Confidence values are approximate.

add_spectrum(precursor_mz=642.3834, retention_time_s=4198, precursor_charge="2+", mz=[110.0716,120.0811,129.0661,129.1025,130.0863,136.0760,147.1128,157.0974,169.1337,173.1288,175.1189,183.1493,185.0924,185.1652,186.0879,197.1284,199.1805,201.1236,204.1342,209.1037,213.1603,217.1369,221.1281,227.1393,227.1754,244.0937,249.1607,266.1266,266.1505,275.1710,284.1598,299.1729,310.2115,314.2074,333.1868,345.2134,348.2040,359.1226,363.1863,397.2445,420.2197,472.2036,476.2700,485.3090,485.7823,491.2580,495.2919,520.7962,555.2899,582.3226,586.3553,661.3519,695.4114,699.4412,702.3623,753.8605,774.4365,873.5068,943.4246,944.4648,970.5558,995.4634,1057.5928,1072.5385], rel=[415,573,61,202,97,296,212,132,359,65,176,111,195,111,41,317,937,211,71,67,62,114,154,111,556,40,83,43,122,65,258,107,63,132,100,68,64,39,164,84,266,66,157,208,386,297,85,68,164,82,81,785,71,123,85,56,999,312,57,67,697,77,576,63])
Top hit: LLSPVIGQLSEK (prob. 0.99)
Modifications: none
Calculated mass: 1282.7497 Da
Precursor mass error: +2.0 ppm
Intensity explained: 65%
Backbone bonds with an ion: 8 of 11
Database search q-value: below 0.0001
From protein: Thioredoxin domain-containing protein (A0A3Q7F0V4)
Location: 136-147
Taxon: Solanum lycopersicum
Measured neutral mass: 1282.752 Da
Assignments: {"y1-18": 129.1025, "y1-17": 130.0863, "y1": 147.1128, "SP-28 internal": 157.0974, "PV-28 internal": 169.1337, "LS-28 internal": 173.1288, "SP internal": 185.0924, "VI-28 internal": 185.1652, "GQ internal": 186.0879, "PV internal": 197.1284, "a2": 199.1805, "LS internal": 201.1236, "VI internal": 213.1603, "b2": 227.1754, "SPV-18 internal": 266.1505, "SPV internal": 284.1598, "IGQ internal": 299.1729, "PVI internal": 310.2115, "b3": 314.2074, "y3": 363.1863, "LSPV internal": 397.2445, "y4": 476.2700, "y9^2": 485.7823, "PVIGQ internal": 495.2919, "y6": 661.3519, "y7": 774.4365, "y8": 873.5068, "y9": 970.5558, "y10": 1057.5928}

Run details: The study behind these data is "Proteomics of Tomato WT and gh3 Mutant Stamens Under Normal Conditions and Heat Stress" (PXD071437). Derived from Solanum lycopersicum. The sample: strain: Micro-Tom; material: stamens from 10 mm floral buds. Proteins were cut into peptides with trypsin. Spectra from Q Exactive.